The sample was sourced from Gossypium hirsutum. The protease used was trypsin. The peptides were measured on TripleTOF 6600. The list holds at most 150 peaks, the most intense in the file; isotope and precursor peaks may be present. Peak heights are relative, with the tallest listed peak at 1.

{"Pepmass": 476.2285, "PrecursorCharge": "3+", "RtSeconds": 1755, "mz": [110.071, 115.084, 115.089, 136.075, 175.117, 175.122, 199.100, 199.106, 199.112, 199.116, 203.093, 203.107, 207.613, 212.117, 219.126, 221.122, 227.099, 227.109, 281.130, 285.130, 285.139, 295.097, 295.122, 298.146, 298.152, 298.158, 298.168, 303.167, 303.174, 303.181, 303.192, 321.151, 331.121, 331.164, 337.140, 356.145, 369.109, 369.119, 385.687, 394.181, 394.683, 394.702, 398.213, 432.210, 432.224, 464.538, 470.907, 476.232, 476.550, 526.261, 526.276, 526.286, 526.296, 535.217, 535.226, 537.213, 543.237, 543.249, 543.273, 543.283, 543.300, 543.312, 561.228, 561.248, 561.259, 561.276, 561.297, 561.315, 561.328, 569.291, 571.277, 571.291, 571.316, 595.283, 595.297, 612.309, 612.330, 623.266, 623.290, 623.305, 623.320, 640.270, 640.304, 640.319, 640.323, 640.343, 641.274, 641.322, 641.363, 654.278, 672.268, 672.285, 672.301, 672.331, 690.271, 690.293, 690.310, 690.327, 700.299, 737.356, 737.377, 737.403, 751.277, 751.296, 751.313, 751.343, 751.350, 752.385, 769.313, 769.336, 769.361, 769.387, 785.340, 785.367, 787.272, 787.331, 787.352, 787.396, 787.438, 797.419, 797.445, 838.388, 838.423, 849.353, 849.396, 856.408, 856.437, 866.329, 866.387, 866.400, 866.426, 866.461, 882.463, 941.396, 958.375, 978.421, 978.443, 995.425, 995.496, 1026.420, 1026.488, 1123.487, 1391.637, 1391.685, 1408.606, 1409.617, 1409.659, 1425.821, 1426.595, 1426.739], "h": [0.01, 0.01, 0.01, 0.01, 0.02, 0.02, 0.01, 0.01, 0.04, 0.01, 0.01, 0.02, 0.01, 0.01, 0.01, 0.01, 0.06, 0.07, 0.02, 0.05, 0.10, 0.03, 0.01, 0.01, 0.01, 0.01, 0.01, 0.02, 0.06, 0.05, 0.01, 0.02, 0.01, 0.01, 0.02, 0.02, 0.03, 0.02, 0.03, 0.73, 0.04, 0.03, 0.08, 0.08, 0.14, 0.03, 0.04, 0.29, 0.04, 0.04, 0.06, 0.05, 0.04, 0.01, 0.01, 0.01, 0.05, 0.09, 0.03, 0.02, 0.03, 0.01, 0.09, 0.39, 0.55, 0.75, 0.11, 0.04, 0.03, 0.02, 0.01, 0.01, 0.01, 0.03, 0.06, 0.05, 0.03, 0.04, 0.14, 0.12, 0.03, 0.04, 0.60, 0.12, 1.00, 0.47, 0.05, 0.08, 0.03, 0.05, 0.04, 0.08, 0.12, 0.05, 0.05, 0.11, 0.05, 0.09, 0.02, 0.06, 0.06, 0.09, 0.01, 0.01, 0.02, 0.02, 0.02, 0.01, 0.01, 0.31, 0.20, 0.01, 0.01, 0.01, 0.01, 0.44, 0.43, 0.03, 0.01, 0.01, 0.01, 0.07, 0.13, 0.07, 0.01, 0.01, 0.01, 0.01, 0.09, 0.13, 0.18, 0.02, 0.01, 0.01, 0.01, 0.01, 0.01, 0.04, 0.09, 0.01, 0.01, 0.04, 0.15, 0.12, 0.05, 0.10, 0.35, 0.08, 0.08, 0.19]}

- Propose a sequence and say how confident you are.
  FHLAGNPEEEQR - 0.99

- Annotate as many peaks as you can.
  H immonium: 110.07
y1: 175.12
y4^2+: 281.13
b2: 285.14
y2: 303.18
y5-NH3^2+: 337.14
int. PEE: 356.15
y6^2+: 394.18
y6^2+ M+1: 394.68
b3: 398.21
y3: 432.22
b5: 526.28
y4-H2O: 543.25
y4: 561.26
b6-NH3: 623.29
y11^2+: 640.30
b6: 640.32
y5-H2O: 672.30
y5: 690.31
b7: 737.38
y6-H2O: 769.34
y6: 787.35
a8: 838.42
b8-NH3: 849.40
b8: 866.43
y8-NH3: 941.40
b9-NH3: 978.42